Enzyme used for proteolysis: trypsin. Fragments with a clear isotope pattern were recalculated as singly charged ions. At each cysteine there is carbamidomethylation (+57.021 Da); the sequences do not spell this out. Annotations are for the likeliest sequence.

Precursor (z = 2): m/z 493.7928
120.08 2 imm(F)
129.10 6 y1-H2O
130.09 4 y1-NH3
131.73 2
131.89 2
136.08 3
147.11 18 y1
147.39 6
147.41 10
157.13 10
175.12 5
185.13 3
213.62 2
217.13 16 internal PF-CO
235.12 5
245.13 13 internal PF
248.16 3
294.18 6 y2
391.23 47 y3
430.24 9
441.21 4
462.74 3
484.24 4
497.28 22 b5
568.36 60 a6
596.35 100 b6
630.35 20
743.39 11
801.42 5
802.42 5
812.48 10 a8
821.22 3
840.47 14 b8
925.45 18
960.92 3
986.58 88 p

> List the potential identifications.
RTAPAVPFK, 98%

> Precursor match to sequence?
From the calculated m/z, 493.7927, an error of +0.1 ppm follows.